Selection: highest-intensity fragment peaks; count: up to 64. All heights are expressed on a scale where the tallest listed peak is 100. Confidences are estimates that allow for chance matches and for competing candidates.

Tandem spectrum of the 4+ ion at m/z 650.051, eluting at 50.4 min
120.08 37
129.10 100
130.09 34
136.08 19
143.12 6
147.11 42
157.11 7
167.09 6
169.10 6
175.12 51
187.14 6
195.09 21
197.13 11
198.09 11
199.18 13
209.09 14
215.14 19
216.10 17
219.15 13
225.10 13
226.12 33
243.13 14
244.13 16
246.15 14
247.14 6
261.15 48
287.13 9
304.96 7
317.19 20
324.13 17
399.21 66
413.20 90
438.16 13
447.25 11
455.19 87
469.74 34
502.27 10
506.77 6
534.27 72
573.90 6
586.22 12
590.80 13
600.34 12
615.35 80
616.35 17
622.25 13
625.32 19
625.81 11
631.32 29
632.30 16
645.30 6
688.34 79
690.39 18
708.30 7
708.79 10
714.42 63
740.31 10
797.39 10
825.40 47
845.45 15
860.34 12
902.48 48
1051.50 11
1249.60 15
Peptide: RPTFEGHIEICPPGMSHSACSVNK
Conf.: good
Mods: none; Explained intensity: 42%; Protein match: Serine/threonine-protein phosphatase 6 regulatory subunit 3 (Ppp6r3, Q922D4); Residues: 280-303
Fragment matches:
120.08 → imm(F)
129.10 → y1-H2O
130.09 → y1-NH3
147.11 → y1
244.13 → y2-NH3
261.15 → y2
324.13 → int. EGH
413.20 → b7^2+
447.25 → y4
469.74 → b8^2+
502.27 → b4
534.27 → b9^2+
631.32 → b5
688.34 → b6
825.40 → b7

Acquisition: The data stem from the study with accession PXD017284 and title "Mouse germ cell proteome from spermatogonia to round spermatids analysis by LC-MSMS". The biological material was derived from Mus musculus. Recorded for this sample: material: male germ cells; fraction: fraction 4. Proteolysis was carried out with trypsin. Instrument: Q Exactive HF; fragmentation: HCD.